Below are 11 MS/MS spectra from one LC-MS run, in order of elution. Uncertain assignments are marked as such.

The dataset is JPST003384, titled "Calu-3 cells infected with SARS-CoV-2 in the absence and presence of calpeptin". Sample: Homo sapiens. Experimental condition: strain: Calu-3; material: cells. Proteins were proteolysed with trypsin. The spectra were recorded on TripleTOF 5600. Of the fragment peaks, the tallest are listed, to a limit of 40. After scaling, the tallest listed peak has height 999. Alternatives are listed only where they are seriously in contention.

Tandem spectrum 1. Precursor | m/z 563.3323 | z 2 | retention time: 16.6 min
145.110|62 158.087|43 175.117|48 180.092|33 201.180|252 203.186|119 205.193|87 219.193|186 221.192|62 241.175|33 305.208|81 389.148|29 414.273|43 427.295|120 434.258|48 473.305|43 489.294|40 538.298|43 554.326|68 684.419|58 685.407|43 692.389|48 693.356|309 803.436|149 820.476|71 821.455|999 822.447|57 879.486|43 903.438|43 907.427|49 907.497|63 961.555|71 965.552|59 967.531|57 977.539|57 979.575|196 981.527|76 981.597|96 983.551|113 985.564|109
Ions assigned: none made
Assignment: unknown

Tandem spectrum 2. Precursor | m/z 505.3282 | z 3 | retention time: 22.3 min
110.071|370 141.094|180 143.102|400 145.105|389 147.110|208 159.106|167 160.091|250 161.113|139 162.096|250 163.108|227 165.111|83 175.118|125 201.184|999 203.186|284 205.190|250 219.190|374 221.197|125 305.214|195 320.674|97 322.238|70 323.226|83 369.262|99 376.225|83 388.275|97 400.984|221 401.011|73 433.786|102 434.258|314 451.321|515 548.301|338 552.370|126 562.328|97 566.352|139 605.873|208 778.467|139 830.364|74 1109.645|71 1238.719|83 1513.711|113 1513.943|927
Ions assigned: none made
Assignment: none found

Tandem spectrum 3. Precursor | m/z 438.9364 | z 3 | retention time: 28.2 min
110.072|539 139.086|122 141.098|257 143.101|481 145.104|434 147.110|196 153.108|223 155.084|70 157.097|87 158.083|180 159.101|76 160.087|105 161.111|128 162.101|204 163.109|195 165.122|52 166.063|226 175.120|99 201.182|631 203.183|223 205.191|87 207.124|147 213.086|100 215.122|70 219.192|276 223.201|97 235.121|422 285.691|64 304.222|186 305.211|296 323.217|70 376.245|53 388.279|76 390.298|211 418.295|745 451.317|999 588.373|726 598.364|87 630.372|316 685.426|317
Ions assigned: none made
Assignment: unknown

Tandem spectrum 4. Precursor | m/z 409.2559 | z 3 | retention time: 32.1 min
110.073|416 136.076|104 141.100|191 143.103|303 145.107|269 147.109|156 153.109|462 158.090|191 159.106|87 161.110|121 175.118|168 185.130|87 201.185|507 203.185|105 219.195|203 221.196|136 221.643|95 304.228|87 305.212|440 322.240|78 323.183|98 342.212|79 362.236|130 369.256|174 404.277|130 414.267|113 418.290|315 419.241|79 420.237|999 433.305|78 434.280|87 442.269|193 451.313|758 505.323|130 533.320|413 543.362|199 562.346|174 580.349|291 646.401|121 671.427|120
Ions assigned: none made
Assignment: no reliable match

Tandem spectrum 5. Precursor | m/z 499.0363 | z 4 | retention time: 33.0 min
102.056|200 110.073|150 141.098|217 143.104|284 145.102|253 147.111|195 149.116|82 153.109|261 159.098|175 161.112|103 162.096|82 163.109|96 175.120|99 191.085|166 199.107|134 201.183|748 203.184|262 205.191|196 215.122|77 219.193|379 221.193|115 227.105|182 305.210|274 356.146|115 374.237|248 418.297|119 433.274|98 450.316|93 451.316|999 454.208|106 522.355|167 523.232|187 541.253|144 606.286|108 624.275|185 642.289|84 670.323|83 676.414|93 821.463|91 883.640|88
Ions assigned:
y1	451.316
tag ion	305.210
E immonium	102.056
b2-H2O	523.232
b3-H2O	624.275
internal PEE	356.146
b1	454.208
y6++	676.414
b3	642.289
Assignment: [+304.2054]-C[+45.9877]STPEEIK[+304.2054]K[+304.2054], probability 0.55 or something else, probability 0.45

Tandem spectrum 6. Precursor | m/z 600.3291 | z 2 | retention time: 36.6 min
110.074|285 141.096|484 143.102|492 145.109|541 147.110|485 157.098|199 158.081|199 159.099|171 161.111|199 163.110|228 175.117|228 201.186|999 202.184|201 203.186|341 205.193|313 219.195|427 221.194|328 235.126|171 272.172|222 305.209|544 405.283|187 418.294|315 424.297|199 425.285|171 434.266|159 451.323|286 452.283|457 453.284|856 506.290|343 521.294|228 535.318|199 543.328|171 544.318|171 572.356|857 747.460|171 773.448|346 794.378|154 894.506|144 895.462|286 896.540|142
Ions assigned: none made
Assignment: no confident match

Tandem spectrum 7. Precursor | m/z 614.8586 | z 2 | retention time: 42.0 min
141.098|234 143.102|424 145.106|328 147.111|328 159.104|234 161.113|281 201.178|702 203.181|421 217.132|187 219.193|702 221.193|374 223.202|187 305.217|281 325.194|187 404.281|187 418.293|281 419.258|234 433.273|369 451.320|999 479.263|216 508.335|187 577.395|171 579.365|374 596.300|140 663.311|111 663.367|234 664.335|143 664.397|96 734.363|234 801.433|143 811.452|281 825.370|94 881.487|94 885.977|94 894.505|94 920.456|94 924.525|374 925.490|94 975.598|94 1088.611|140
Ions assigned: none made
Assignment: not identified

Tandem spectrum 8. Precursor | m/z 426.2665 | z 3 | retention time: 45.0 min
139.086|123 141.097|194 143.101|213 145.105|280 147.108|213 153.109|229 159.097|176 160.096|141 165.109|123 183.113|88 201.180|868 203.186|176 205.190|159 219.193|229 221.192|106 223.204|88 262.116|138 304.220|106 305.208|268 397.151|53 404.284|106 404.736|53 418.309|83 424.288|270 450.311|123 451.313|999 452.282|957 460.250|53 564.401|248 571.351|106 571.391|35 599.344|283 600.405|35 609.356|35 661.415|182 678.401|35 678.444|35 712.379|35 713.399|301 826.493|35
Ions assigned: none made
Assignment: none found

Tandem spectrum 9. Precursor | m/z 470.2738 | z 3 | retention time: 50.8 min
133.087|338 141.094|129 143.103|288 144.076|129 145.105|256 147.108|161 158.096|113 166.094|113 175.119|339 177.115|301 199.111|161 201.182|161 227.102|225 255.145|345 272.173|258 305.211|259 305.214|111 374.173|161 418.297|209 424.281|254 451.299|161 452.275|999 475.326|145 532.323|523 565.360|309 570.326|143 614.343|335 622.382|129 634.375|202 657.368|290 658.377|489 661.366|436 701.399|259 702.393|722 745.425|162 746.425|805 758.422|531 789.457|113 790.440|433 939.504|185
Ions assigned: none made
Assignment: unknown

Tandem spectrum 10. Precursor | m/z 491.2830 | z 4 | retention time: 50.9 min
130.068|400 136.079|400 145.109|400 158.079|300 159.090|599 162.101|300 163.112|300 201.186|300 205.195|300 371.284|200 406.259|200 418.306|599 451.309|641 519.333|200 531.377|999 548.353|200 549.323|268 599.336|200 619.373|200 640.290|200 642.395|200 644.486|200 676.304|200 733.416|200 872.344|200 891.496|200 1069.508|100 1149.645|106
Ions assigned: none made
Assignment: unassigned

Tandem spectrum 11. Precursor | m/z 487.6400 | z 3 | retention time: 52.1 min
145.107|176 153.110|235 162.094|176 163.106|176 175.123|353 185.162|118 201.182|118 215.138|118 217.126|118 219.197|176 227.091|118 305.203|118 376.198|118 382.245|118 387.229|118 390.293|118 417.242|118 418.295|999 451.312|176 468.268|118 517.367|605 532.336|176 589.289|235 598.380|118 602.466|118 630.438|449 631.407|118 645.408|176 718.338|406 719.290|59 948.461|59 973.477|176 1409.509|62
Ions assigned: none made
Assignment: unassigned